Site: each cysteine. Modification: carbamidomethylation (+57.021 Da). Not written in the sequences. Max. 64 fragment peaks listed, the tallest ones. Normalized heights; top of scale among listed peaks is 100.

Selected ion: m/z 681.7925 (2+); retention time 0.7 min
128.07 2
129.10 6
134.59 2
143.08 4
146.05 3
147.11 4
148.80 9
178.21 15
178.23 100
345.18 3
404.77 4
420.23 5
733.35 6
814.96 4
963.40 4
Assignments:
147.11,y1 +K
733.35,y7
963.40,y9 +DD
143.08,b2 +AA
129.10,y1-18
Top candidate: AAEQDDGQESANK
Posterior probability: 90%
Modifications: none
Chemical formula: C52H83N17O26
Precursor error: +0.7 ppm
Matched intensity: 14%
Bond coverage: 4 of 12
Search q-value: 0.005
Neutral mass: 1361.570 Da
Stretches of unproven order: E3-Q4, G7-N12

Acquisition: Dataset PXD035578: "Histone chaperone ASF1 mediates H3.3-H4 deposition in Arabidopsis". Sample organism: Arabidopsis thaliana. The sample: strain: Col-0; method: IP-MS, 140 min gradient, Orbitrap. The digesting enzyme was trypsin. Dissociation method: HCD.